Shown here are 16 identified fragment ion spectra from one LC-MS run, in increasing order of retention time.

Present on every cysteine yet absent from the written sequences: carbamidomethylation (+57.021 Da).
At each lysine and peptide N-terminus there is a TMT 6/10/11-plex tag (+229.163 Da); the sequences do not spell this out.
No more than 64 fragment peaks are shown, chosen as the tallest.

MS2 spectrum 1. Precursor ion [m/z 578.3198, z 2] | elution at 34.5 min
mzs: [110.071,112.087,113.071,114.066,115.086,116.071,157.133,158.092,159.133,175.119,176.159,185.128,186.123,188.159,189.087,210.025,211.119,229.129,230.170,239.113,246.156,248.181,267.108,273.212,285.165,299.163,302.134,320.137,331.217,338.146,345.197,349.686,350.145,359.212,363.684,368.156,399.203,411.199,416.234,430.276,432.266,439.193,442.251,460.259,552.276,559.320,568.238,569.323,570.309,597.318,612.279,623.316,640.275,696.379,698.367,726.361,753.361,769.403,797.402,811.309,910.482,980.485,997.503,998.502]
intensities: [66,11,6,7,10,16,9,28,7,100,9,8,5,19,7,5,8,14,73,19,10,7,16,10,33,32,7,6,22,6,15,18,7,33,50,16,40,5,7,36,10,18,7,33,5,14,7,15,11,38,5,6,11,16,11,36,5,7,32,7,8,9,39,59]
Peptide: ETHEALAR - high, 99%
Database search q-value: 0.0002
Source protein: Mitotic spindle assembly checkpoint protein MAD1 (MAD1L1, Q9Y6D9)
Fragment ions:
- y(1), 175.119
- intact tag, 230.170
- immonium H, 110.071
- b(4)^2+, 363.684
- b(5)^2+, 399.203
- b(3), 597.318
- b(4), 726.361
- y(4), 430.276
- b(2), 460.259
- b(1), 359.212
- b(5), 797.402
- y(1)-NH3, 158.092
- a(1), 331.217
- TH internal, 239.113
- THEA internal, 439.193
- THE internal, 368.156
- HE internal, 267.108
- y(6), 696.379
- y(2)-NH3, 229.129
- y(5), 559.320
- immonium R-NH3, 112.087
- a(4), 698.367
- a(2), 432.266
- y(2), 246.156
- AL-CO internal, 157.133
- AL internal, 185.128
- b(6), 910.482
- TH-CO internal, 211.119
- a(5), 769.403
- THE-H2O internal, 350.145
- b(2)-H2O, 442.251
- HEA internal, 338.146
- HEA-H2O internal, 320.137

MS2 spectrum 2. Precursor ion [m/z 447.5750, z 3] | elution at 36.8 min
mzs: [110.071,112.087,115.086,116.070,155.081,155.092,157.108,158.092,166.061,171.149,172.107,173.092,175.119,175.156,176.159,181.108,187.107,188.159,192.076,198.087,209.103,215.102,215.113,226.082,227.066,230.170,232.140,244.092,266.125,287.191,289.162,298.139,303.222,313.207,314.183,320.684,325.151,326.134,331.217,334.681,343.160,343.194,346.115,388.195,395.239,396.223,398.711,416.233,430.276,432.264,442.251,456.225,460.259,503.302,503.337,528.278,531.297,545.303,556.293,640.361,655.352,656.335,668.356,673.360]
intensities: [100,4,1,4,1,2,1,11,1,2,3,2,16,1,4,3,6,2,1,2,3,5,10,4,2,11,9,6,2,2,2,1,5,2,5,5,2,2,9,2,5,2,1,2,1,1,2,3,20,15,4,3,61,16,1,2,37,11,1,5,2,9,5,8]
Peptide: TEAHQDVVGR - high, 99%
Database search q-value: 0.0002
Source protein: RNA cytidine acetyltransferase (NAT10, Q9H0A0)
Fragment ions:
- immonium H, 110.071
- b(2), 460.259
- b(3), 531.297
- y(4), 430.276
- y(1), 175.119
- a(3), 503.302
- a(2), 432.264
- y(5), 545.303
- y(1)-NH3, 158.092
- intact tag, 230.170
- y(2)-NH3, 215.113
- y(6)-NH3, 656.335
- b(1), 331.217
- y(2), 232.140
- y(6), 673.360
- DV-CO internal, 187.107
- QD internal, 244.092
- a(1), 303.222
- DV internal, 215.102
- b(4), 668.356
- y(3)-NH3, 314.183
- QDV internal, 343.160
- a(4), 640.361
- immonium R-NH3, 112.087
- b(2)-H2O, 442.251
- b(6)^2+, 456.225
- AH internal, 209.103
- AH-CO internal, 181.108
- y(5)-NH3, 528.278
- y(6)-H2O, 655.352
- b(4)^2+, 334.681
- HQ internal, 266.125
- b(5)^2+, 398.711
- y(1)-H2O, 157.108

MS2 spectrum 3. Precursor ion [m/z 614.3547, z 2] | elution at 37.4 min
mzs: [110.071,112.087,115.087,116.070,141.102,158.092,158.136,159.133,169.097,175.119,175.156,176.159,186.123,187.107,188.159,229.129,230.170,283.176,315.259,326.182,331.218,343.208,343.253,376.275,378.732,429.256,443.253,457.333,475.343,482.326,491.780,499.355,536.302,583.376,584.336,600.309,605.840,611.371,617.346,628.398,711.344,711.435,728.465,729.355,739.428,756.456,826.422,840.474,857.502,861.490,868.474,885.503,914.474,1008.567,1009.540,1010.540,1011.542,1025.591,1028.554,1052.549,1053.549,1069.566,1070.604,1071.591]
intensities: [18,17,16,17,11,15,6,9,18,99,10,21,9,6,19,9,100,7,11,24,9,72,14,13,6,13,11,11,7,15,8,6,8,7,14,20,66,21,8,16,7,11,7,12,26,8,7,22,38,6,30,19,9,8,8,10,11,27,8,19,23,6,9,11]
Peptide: IREQEPAR - high, 99%
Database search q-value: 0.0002
Source protein: Proliferation marker protein Ki-67 (MKI67, P46013)
Fragment ions:
- intact tag, 230.170
- y(1), 175.119
- y(3), 343.208
- precursor-NH3^2+, 605.840
- a(5), 857.502
- b(5)-NH3, 868.474
- b(4)-NH3, 739.428
- y(3)-NH3, 326.182
- b(3)-NH3, 611.371
- y(5), 600.309
- b(5), 885.503
- PA internal, 169.097
- immonium R-NH3, 112.087
- b(3), 628.398
- b(2)-NH3, 482.326
- y(1)-NH3, 158.092
- b(1), 343.253
- y(6), 729.355
- b(5)^2+, 443.253
- a(1), 315.259
- PA-CO internal, 141.102
- y(2)-NH3, 229.129
- b(4), 756.456
- b(6)^2+, 491.780
- a(4), 728.465
- y(6)-H2O, 711.344
- b(4)^2+, 378.732
- b(2), 499.355

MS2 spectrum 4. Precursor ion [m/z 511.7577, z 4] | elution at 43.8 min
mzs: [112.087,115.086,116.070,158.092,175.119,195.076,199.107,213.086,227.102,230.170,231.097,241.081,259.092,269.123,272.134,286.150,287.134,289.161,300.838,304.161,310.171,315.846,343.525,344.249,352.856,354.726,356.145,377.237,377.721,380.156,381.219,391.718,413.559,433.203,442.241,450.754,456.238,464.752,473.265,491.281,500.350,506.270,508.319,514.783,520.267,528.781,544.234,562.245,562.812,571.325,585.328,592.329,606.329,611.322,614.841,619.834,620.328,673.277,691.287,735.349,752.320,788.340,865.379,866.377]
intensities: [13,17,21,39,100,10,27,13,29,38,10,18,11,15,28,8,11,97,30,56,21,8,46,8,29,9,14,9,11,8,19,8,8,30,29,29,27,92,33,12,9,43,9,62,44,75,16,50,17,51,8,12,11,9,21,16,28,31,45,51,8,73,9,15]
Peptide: RRPCEQISPEEEER - high, 99%
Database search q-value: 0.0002
Source protein: Fos-related antigen 1 (FOSL1, P15407)
Fragment ions:
- y(1), 175.119
- b(5)^2+, 464.752
- b(6)^2+, 528.781
- y(6), 788.340
- y(2), 304.161
- y(4), 562.245
- y(5), 691.287
- b(6)-NH3^2+, 520.267
- y(1)-NH3, 158.092
- intact tag, 230.170
- y(5)-H2O, 673.277
- y(3), 433.203
- PE internal, 227.102
- b(6)^3+, 352.856
- b(8)-NH3^2+, 620.328
- PE-CO internal, 199.107
- b(5)-NH3^2+, 456.238
- b(5)^3+, 310.171
- EE-H2O internal, 241.081
- b(8)-H2O^2+, 619.834
- y(4)-H2O, 544.234
- PEE internal, 356.145
- immonium R-NH3, 112.087
- EE internal, 259.092
- y(2)-NH3, 287.134
- EE-CO internal, 231.097
- b(4)-NH3^2+, 391.718
- y(2)-H2O, 286.150
- b(7)^2+, 585.328

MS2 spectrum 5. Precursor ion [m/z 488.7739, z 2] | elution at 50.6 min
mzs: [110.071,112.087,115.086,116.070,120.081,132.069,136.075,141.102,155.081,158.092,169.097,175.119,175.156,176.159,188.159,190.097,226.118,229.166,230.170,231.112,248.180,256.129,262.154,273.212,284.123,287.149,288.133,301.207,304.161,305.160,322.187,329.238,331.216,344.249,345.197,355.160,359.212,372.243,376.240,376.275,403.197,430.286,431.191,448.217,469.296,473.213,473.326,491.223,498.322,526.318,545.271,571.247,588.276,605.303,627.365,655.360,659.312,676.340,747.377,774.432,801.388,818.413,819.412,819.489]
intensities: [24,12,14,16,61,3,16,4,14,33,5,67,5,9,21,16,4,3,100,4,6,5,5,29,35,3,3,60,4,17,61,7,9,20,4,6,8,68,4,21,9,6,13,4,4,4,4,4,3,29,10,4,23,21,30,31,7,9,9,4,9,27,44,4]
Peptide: AAPGEFR - high, 99%
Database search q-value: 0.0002
Source protein: Double-stranded RNA-specific adenosine deaminase (ADAR, P55265)
Fragment ions:
- intact tag, 230.170
- b(2), 372.243
- y(1), 175.119
- y(2), 322.187
- immonium F, 120.081
- b(1), 301.207
- PGE internal, 284.123
- y(1)-NH3, 158.092
- b(5), 655.360
- a(5), 627.365
- a(1), 273.212
- b(4), 526.318
- y(5)-NH3, 588.276
- y(5), 605.303
- a(2), 344.249
- y(2)-NH3, 305.160
- PG internal, 155.081
- PGEF internal, 431.191
- immonium R-NH3, 112.087
- y(6), 676.340
- y(6)-NH3, 659.312
- APGE internal, 355.160
- AP internal, 169.097
- APG internal, 226.118
- AP-CO internal, 141.102
- b(3), 469.296
- y(4)-NH3, 491.223
- a(4), 498.322

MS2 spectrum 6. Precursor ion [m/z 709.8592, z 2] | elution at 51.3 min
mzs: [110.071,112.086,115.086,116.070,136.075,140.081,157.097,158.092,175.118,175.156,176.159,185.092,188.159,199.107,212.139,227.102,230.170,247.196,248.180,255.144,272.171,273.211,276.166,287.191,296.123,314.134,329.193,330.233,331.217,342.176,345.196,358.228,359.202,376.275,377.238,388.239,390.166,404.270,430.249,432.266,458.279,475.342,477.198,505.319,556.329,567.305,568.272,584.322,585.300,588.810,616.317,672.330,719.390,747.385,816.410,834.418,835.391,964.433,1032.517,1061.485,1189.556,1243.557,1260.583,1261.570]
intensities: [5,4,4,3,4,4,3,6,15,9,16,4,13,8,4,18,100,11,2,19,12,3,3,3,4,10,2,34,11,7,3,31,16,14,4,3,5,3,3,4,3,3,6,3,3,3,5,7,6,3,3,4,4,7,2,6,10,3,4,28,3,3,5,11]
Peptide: QPEYSPESPR - high, 99%
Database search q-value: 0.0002
Source protein: Coiled-coil domain-containing protein 86 (CCDC86, Q9H6F5)
Fragment ions:
- intact tag, 230.170
- a(1), 330.233
- b(1), 358.228
- y(9), 1061.485
- y(2)-NH3, 255.144
- PE internal, 227.102
- y(3), 359.202
- y(1), 175.118
- y(2), 272.171
- y(7), 835.391
- SPE internal, 314.134
- PE-CO internal, 199.107
- b(4), 747.385
- y(3)-NH3, 342.176
- b(3), 584.322
- PEYS internal, 477.198
- y(5), 585.300
- y(1)-NH3, 158.092
- b(5), 834.418
- PEY internal, 390.166
- y(5)-NH3, 568.272
- immonium R-NH3, 112.086
- immonium Y, 136.075
- SP internal, 185.092
- SPE-H2O internal, 296.123
- y(6), 672.330
- a(4), 719.390
- SP-CO internal, 157.097
- y(8), 964.433
- a(3), 556.329
- b(5)-H2O, 816.410

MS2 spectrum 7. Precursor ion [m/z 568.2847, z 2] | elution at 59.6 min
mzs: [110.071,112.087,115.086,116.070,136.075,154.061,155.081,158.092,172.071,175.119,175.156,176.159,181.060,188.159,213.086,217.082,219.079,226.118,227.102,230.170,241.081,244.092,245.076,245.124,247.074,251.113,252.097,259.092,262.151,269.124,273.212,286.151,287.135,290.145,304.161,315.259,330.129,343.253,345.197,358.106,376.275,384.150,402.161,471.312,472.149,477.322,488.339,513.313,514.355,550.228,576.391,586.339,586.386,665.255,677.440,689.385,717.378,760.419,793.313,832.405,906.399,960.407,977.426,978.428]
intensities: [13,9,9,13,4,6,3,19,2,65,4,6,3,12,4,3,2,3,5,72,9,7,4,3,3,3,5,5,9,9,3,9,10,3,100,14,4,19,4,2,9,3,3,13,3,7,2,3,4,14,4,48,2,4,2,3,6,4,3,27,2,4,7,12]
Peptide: LQDMDER - high, 99%
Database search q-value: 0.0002
Source protein: Cdc42-interacting protein 4 (TRIP10, Q15642)
Fragment ions:
- y(2), 304.161
- intact tag, 230.170
- y(1), 175.119
- b(3), 586.339
- b(5), 832.405
- b(1), 343.253
- y(1)-NH3, 158.092
- y(4), 550.228
- a(1), 315.259
- b(2), 471.312
- y(2)-NH3, 287.135
- y(2)-H2O, 286.151
- immonium R-NH3, 112.087
- QD internal, 244.092
- b(4), 717.378
- DE internal, 245.076
- y(5), 665.255
- DM internal, 247.074
- y(6), 793.313
- DE-CO internal, 217.082
- a(4), 689.385
- y(3)-NH3, 402.161
- DM-CO internal, 219.079

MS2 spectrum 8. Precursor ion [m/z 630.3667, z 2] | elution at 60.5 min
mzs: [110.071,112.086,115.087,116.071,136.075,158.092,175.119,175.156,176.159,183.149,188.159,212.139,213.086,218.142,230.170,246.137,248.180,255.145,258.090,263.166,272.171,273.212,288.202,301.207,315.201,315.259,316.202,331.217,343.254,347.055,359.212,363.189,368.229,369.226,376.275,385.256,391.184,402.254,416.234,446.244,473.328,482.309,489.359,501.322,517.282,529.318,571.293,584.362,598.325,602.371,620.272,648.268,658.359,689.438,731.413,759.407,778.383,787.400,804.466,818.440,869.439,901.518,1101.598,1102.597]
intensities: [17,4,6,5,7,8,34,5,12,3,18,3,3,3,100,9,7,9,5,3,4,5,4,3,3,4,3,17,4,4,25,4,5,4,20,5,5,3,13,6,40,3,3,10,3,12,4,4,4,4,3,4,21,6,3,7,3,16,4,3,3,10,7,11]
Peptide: EGLEEPK - high, 99%
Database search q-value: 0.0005
Source protein: Zinc finger protein AEBP2 (AEBP2, Q6ZN18)
Fragment ions:
- intact tag, 230.170
- y(2), 473.328
- b(1), 359.212
- b(4), 658.359
- y(1), 376.275
- a(1), 331.217
- b(5), 787.400
- b(2), 416.234
- b(3), 529.318
- y(6), 901.518
- a(3), 501.322
- a(5), 759.407
- y(3), 602.371
- y(3)-H2O, 584.362
- y(4), 731.413

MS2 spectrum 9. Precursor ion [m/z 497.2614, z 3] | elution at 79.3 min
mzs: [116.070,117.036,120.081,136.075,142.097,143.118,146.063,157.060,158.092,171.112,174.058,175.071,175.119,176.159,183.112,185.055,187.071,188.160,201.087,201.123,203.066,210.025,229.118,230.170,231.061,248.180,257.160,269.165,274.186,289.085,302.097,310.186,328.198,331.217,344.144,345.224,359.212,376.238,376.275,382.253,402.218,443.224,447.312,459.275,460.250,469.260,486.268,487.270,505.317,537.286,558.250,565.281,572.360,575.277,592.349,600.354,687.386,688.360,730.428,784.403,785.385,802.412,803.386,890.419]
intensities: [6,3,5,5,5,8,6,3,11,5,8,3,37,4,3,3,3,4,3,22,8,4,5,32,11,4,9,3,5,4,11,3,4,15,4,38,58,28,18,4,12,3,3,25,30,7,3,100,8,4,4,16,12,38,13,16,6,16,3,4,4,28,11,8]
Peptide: EQISDIDDAVR - high, 99%
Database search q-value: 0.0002
Source protein: Activated RNA polymerase II transcriptional coactivator p15 (SUB1, P53999)
Fragment ions:
- b(2), 487.270
- b(1), 359.212
- y(3), 345.224
- y(5), 575.277
- y(1), 175.119
- intact tag, 230.170
- y(4), 460.250
- b(5), 802.412
- a(2), 459.275
- IS internal, 201.123
- b(3), 600.354
- y(6), 688.360
- a(1), 331.217
- a(3), 572.360
- DDA internal, 302.097
- y(7), 803.386
- DD internal, 231.061
- y(1)-NH3, 158.092
- y(2)-NH3, 257.160
- AV-CO internal, 143.118
- y(8), 890.419
- SD internal, 203.066
- b(2)-H2O, 469.260
- b(4), 687.386
- y(2), 274.186
- DI internal, 229.118
- AV internal, 171.112
- DID internal, 344.144
- b(5)-H2O, 784.403
- y(3)-NH3, 328.198
- y(5)-NH3, 558.250
- b(5)-NH3, 785.385
- SD-H2O internal, 185.055
- SD-CO internal, 175.071
- y(4)-NH3, 443.224
- IS-H2O internal, 183.112
- DA internal, 187.071

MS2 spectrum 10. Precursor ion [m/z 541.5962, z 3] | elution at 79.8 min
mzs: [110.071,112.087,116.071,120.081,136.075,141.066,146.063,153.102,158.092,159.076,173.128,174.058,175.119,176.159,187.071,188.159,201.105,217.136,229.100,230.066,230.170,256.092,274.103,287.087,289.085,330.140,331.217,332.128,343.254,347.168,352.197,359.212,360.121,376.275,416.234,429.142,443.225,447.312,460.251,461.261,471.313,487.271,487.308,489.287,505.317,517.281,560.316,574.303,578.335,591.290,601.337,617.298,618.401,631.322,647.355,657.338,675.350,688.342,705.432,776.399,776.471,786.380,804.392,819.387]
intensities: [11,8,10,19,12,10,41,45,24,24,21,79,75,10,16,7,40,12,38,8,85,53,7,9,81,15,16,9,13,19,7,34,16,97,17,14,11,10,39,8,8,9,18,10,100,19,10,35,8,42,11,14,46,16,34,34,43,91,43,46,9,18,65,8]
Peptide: EGTGTEMPMIGDR - high, 99%
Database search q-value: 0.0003
Source protein: Peptidyl-prolyl cis-trans isomerase FKBP4 (FKBP4, Q02790)
Fragment ions:
- y(6), 688.342
- intact tag, 230.170
- y(1), 175.119
- b(6), 804.392
- a(6), 776.399
- b(5), 675.350
- y(5), 591.290
- y(4), 460.251
- b(4), 574.303
- b(5)-H2O, 657.338
- b(1), 359.212
- a(5), 647.355
- y(1)-NH3, 158.092
- b(3), 517.281
- y(3), 347.168
- b(6)-H2O, 786.380
- b(2), 416.234
- a(1), 331.217
- y(3)-NH3, 330.140
- y(4)-NH3, 443.225
- a(3), 489.287
- immonium R-NH3, 112.087
- y(7), 819.387

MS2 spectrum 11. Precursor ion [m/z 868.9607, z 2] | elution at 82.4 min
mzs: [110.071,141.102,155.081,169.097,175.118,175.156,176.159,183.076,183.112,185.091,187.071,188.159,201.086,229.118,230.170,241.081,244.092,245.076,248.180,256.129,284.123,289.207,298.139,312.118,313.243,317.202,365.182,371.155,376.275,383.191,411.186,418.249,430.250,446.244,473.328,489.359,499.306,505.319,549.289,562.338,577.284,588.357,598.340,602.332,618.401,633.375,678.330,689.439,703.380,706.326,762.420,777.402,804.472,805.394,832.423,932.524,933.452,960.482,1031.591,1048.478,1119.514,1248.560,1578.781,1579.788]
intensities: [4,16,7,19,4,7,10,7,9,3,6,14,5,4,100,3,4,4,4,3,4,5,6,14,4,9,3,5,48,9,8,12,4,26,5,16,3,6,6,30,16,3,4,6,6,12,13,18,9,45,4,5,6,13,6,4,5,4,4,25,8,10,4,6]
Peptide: SEMEVQDAELK - high, 99%
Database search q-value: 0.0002
Source protein: Proliferation-associated protein 2G4 (PA2G4, Q9UQ80)
Fragment ions:
- intact tag, 230.170
- y(1), 376.275
- b(4), 706.326
- b(2), 446.244
- b(7), 1048.478
- y(4), 689.439
- b(3), 577.284
- y(2), 489.359
- a(4), 678.330
- b(5), 805.394
- a(2), 418.249
- b(9), 1248.560
- b(1), 317.202
- b(8), 1119.514
- AE-H2O internal, 183.076
- y(3), 618.401
- a(3), 549.289
- y(5), 804.472
- DA internal, 187.071
- a(5), 777.402
- AE internal, 201.086
- b(6), 933.452
- a(1), 289.207
- QD internal, 244.092
- y(7), 1031.591
- EV internal, 229.118
- y(6), 932.524

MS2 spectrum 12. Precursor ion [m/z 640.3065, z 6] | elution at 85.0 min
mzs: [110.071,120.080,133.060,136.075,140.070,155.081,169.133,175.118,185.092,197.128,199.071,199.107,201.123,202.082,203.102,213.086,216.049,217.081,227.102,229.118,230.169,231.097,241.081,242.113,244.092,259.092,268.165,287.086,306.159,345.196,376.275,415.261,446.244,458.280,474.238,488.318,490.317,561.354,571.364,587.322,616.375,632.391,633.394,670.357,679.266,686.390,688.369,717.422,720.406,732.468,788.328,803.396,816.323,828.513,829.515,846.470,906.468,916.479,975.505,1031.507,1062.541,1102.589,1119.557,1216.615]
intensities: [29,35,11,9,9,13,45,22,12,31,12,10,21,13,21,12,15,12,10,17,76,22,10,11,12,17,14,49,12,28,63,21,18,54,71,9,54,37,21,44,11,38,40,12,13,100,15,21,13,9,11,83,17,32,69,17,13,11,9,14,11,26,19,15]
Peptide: DELTDLDQSNVTEETPEGEEHHPVADTENK - fairly high, 90%
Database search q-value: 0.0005
Source protein: Isoform 3 of SERPINE1 mRNA-binding protein 1 (SERBP1, Q8NC51-3)
Fragment ions:
- b(5), 803.396
- intact tag, 230.169
- b(2), 474.238
- y(1), 376.275
- y(2), 490.317
- b(3), 587.322
- immonium H, 110.071
- b(1), 345.196
- y(8), 1102.589
- a(2), 446.244
- b(4), 688.369
- b(7), 1031.507
- PVA internal, 268.165
- PEGEEH internal, 679.266
- y(6), 906.468
- y(4), 720.406
- b(4)-H2O, 670.357
- b(6), 916.479

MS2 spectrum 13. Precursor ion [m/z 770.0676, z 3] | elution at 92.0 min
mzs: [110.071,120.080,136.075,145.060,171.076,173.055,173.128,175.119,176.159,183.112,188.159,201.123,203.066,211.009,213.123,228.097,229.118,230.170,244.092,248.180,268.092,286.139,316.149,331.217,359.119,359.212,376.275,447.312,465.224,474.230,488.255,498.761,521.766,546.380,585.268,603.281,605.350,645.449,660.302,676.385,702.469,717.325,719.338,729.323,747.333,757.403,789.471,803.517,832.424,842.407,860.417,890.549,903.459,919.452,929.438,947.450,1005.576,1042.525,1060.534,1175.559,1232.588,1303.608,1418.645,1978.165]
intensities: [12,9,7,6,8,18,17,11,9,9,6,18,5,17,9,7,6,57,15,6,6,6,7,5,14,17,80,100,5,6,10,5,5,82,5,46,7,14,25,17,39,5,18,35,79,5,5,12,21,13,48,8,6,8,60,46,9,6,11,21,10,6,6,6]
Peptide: EEDGSLSLDGADSTGVVAK - high, 99%
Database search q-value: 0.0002
Source protein: Transcription intermediary factor 1-beta (TRIM28, Q13263)
Fragment ions:
- y(2), 447.312
- y(3), 546.380
- y(1), 376.275
- b(5), 747.333
- b(7)-H2O, 929.438
- intact tag, 230.170
- b(6), 860.417
- b(7), 947.450
- b(3), 603.281
- y(5), 702.469
- b(5)-H2O, 729.323
- b(4), 660.302
- a(6), 832.424
- b(9), 1175.559
- SL internal, 201.123
- DG internal, 173.055
- a(5), 719.338
- b(1), 359.212
- SL-CO internal, 173.128
- DGA internal, 244.092
- y(4), 645.449
- DGAD internal, 359.119
- b(6)-H2O, 842.407
- y(6), 803.517
- b(8), 1060.534
- b(10), 1232.588
- b(2), 488.255
- SL-H2O internal, 183.112
- y(8), 1005.576
- a(7), 919.452
- y(7), 890.549
- SLD internal, 316.149
- b(12), 1418.645
- b(8)-H2O, 1042.525
- b(11), 1303.608
- GS internal, 145.060
- LD internal, 229.118
- LDG internal, 286.139
- a(1), 331.217
- DS internal, 203.066
- b(3)-H2O, 585.268

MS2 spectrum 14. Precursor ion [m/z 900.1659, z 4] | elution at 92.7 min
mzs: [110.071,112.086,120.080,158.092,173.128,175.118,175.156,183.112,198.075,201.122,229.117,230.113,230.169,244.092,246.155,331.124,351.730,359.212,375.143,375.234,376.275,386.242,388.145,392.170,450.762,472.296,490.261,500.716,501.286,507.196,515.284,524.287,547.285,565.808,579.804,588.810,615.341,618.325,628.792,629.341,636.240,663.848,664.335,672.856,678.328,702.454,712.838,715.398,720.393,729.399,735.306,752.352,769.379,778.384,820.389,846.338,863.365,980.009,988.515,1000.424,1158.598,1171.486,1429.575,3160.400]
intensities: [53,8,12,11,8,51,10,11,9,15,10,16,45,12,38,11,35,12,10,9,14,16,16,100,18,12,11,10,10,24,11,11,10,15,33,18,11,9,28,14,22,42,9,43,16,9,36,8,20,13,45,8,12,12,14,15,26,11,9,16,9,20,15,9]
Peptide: KDS(+79.97)EEEVSLLGSQDIEEGNHQVEDGCR - high, 99%
Source protein: V-type proton ATPase 116 kDa subunit a 2 (ATP6V0A2, Q9Y487)
Fragment ions:
- y(3), 392.170
- immonium H, 110.071
- y(1), 175.118
- intact tag, 230.169
- y(6), 735.306
- b(8)-H3PO4^2+, 672.856
- b(8)-H2O^2+, 712.838
- b(2)^2+, 351.730
- b(6)-H3PO4^2+, 579.804
- b(6)^2+, 628.792
- y(7), 863.365
- y(4), 507.196
- y(5), 636.240
- y(10), 1171.486
- b(4)-H3PO4^2+, 450.762
- b(7)^2+, 678.328
- GSQD internal, 388.145
- y(8), 1000.424
- b(3)-H3PO4^2+, 386.242
- y(12), 1429.575
- SL internal, 201.122
- y(7)-NH3, 846.338
- b(7)-H3PO4^2+, 629.341
- b(9)-H3PO4^2+, 729.399
- QD internal, 244.092
- b(9)-H2O^2+, 769.379
- b(9)^2+, 778.384
- y(1)-NH3, 158.092
- SL-H2O internal, 183.112
- SQD internal, 331.124
- b(5)-H3PO4^2+, 515.284
- y(8)^2+, 500.716
- y(3)-NH3, 375.143
- EV internal, 229.117
- b(2), 702.454
- b(6)-H3PO4, 1158.598
- SL-CO internal, 173.128
- immonium R-NH3, 112.086

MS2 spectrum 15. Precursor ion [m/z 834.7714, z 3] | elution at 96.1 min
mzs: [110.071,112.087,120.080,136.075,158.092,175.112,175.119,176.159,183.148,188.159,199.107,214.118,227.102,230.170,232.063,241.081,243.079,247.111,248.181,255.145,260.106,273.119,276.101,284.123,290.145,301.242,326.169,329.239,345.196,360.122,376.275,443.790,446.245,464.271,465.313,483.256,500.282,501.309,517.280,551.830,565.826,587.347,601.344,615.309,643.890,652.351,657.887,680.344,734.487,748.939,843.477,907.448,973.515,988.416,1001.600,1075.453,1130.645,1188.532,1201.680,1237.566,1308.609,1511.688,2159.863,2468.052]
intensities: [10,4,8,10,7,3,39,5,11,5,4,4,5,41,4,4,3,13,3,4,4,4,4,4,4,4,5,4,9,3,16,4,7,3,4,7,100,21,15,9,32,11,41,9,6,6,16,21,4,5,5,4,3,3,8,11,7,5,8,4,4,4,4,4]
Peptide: VKAEDEALLSEEDDPIDR - high, 99%
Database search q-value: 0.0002
Source protein: Neurogenic locus notch homolog protein 2 (NOTCH2, Q04721)
Fragment ions:
- y(4), 500.282
- intact tag, 230.170
- b(7)^2+, 601.344
- y(1), 175.119
- b(6)^2+, 565.826
- b(5)^2+, 501.309
- b(8)^2+, 657.887
- y(9), 1075.453
- y(5), 615.309
- b(7), 1201.680
- b(5), 1001.600
- y(4)-NH3, 483.256
- b(6), 1130.645
- y(1)-NH3, 158.092
- DPI internal, 326.169
- y(10), 1188.532
- b(10)-H2O^2+, 748.939
- a(1), 301.242
- immonium R-NH3, 112.087
- b(1), 329.239
- y(2)-NH3, 273.119
- y(2), 290.145
- b(4)^2+, 443.790
- y(8), 988.416

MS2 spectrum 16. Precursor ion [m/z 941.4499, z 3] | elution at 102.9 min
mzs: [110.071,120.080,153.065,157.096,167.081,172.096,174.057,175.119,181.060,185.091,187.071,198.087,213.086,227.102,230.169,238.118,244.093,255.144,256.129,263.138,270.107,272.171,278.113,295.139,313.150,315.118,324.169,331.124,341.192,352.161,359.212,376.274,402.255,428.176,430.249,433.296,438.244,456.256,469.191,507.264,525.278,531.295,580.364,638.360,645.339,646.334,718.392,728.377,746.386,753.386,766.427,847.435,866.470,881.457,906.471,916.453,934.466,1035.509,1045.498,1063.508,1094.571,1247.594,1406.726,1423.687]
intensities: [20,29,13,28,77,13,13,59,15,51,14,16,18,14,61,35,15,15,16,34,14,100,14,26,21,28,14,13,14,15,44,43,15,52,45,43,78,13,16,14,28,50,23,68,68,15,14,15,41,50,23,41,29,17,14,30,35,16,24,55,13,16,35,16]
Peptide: EATNTTSEPSAPSQDLLDLSPS(+79.97)PR - fairly high, 85%; else EATNTTSEPSAPSQDLLDLS(+79.97)PSPR - very low, 10%
The site of the modification is ambiguous.
Source protein: TOM1-like protein 1 (TOM1L1, O75674)
Fragment ions (best match):
- y(2), 272.171
- y(4)-H3PO4, 438.244
- PS-H2O internal, 167.081
- b(4), 645.339
- y(6)-H3PO4, 638.360
- intact tag, 230.169
- y(1), 175.119
- b(8), 1063.508
- PSQD internal, 428.176
- PS internal, 185.091
- y(7)-H3PO4, 753.386
- b(3), 531.295
- b(2), 430.249
- b(1), 359.212
- b(6), 847.435
- b(5), 746.386
- b(7), 934.466
- PSA-H2O internal, 238.118
- y(13)-H3PO4, 1406.726
- b(7)-H2O, 916.453
- y(8)-H3PO4, 866.470
- y(5)-H3PO4, 525.278
- PS-CO internal, 157.096
- PSQ-H2O internal, 295.139
- b(8)-H2O, 1045.498
- PSQ internal, 313.150
- PSA internal, 256.129
- b(10), 1247.594
- a(8), 1035.509
- y(2)-NH3, 255.144
- QD internal, 244.093
- b(5)-H2O, 728.377
- a(2), 402.255
- a(5), 718.392
- a(7), 906.471
- y(3)-H3PO4, 341.192
- EP internal, 227.102
- SQD internal, 331.124

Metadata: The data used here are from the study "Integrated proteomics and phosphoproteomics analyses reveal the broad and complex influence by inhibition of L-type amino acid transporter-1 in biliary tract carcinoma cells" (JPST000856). The sample derives from Homo sapiens. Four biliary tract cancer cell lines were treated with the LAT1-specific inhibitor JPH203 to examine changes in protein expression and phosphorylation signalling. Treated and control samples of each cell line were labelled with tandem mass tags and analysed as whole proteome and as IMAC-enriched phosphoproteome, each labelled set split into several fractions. Recorded for this sample: strain: KKU-213; material: biliary tract cancer cells; extract: whole proteome. The proteins had been digested by trypsin. For these measurements the instrument was Q Exactive.